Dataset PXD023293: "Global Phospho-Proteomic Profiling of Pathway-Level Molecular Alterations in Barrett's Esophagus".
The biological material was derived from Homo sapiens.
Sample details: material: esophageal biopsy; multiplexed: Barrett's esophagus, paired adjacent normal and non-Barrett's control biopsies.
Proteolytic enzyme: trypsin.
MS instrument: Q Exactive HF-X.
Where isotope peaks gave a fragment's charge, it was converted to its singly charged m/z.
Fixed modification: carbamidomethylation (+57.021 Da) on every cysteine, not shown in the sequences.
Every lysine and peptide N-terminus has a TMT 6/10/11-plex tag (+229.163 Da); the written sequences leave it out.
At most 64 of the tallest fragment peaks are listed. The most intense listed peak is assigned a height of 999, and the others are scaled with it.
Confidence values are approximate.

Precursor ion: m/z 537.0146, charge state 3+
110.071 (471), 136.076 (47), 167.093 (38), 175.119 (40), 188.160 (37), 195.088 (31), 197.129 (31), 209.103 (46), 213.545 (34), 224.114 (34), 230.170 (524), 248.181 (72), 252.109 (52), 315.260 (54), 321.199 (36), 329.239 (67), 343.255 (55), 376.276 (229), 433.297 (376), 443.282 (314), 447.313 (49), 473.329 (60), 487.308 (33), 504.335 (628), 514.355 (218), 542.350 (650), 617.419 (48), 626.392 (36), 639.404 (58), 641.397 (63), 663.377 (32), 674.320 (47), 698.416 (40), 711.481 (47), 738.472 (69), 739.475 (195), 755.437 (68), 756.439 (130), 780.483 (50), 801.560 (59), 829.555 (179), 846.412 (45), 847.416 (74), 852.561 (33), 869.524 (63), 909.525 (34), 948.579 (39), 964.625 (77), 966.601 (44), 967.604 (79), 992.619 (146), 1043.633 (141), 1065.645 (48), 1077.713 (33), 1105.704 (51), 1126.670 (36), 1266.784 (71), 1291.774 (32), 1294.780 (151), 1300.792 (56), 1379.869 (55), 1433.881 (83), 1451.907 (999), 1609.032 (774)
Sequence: IKEYIQK
Estimated probability: 0.45
Alternatives: LKEYIQK 0.45
Precursor neutral mass: 1608.022 Da
Assigned peaks (top candidate): y1 at 376.28, y2 at 504.34, y3 at 617.42, y4 at 780.48, y5 at 909.53, y6 at 1266.78, b1 at 343.26, b3 at 829.56, b4 at 992.62, b5 at 1105.70, y2-NH3 at 487.31, a1 at 315.26, a3 at 801.56, a4 at 964.63, a5 at 1077.71, precursor at 1609.03, imm Y at 136.08, tag ion at 230.17